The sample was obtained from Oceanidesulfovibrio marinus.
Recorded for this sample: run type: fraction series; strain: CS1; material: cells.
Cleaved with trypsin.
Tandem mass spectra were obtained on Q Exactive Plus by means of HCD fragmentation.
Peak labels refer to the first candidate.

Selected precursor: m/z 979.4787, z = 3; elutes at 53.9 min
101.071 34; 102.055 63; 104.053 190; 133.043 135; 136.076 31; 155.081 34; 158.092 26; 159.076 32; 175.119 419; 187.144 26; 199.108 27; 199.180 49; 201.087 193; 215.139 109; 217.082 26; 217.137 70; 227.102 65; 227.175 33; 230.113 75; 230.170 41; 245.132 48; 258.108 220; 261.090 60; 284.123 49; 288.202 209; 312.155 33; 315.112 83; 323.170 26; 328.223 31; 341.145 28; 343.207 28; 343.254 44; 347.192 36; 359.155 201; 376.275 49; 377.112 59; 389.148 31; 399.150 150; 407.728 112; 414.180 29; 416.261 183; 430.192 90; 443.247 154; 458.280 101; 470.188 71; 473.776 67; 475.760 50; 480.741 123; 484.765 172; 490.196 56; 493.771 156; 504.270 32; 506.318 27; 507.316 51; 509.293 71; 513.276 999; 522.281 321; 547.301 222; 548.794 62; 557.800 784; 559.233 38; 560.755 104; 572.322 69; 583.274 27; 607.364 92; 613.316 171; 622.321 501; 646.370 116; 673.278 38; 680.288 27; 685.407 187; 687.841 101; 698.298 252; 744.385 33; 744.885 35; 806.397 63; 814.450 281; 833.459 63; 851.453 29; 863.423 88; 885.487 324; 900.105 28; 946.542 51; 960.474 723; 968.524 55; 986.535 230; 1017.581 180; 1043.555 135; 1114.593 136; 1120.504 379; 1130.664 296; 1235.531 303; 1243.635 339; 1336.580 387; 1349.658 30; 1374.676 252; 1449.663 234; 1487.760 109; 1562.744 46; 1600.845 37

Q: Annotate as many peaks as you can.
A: y1 +R (175.119) | y2 +I (288.202) | y3 +Q (416.261) | y4 +M (547.301) | y5 +V (646.370) | y6 +C(cam) (806.397) | y7 +G (863.423) | y8 +P (960.474) | y8^2 (480.741) | y9 +C(cam) (1120.504) | y9^2 (560.755) | y10 +D (1235.531) | y11 +T (1336.580) | y12 +I (1449.663) | y13 +I (1562.744) | b1 +(tmt)-L (343.254) | b2 +D (458.280) | b3 +N (572.322) | b4 +I (685.407) | b5 +E (814.450) | b6 +A (885.487) | b7 +T (986.535) | b8 +G (1043.555) | b9 +A (1114.593) | b10 +E (1243.635) | b11 +M (1374.676) | b12 +I (1487.760) | b13 +I (1600.845) | y1-NH3 (158.092) | b7-H2O (968.524) | internal PG (155.081) | internal TG (159.076) | internal IT-CO (187.144) | internal II-CO (199.180) | internal EA (201.087) | internal IT (215.139) | internal TD (217.082) | internal MI-CO (217.137) | internal II (227.175) | internal ATG (230.113) | internal MI (245.132) | internal GAE (258.108) | internal EM (261.090) | internal C(cam)PG (315.112) | internal IIT (328.223) | internal EATG (359.155) | internal TDC(cam) (377.112) | internal GAEM (389.148) | internal PGC(cam)V (414.180) | internal IITD (443.247) | internal ITDC(cam) (490.196) | internal PGC(cam)VMQ (673.278) | imm. Q (101.071) | imm. E (102.055) | imm. M (104.053) | imm. C(cam) (133.043) | intact tag (230.170)

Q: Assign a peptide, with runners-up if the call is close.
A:
1. (tmt)-LDNIEATGAEMIITDC(cam)PGC(cam)VMQIR [secure, 99%]

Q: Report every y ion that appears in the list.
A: y1, y2, y3, y4, y5, y6, y7, y8, y9, y10, y11, y12 and y13.

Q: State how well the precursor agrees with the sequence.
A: Computed m/z 979.4778, giving +1.0 ppm error.